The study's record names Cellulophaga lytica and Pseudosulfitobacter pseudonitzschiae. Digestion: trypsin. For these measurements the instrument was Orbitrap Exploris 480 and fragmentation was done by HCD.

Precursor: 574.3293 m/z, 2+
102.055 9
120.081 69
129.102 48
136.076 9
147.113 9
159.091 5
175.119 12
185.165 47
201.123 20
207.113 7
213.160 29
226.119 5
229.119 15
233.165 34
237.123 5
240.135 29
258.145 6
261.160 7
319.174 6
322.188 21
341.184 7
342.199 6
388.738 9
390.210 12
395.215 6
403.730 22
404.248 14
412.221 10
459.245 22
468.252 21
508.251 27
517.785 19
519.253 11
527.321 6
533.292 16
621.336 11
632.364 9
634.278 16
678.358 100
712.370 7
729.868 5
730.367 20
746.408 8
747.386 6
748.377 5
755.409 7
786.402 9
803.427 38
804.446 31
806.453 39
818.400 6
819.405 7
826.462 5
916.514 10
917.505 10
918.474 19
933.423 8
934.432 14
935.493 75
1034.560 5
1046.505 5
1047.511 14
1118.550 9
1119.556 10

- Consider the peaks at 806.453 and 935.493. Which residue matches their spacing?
  Gap of 129.040 observed, consistent with residue mass 129.043 for glutamate (E).

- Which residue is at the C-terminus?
  Arginine (R)

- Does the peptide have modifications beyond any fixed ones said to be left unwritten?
  No reportable modification.

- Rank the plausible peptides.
  LVEKGIGEFR
Estimated confidence: 99%

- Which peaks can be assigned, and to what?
  678.358 = y6, 935.493 = y8, 120.081 = immonium F, 185.165 = a2, 806.453 = y7, 240.135 = internal-EK-H2O, 213.160 = b2, 508.251 = y4, 459.245 = y8-H2O^2, 403.730 = y7^2, 468.252 = y8^2, 322.188 = y2, 201.123 = internal-VE-CO, 918.474 = y8-NH3, 517.785 = y9^2, 229.119 = internal-VE, 175.119 = y1, 621.336 = y5, 102.055 = immonium E, 527.321 = b5, 258.145 = internal-EK, 342.199 = b3, 395.215 = y7-NH3^2, 826.462 = b8, 1034.560 = y9

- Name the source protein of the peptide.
  OmpA/MotB domain protein (Celly_1243, F0RGP2, Cellulophaga lytica), residues 410 to 419.

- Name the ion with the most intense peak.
  That's y6 at m/z 678.358, in other words the last 6 residues (GIGEFR), charge 1+.

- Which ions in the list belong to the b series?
  b2, b3, b5 and b8.

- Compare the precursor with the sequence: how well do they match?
  Calculation gives m/z 574.3271, hence an error of +3.8 ppm.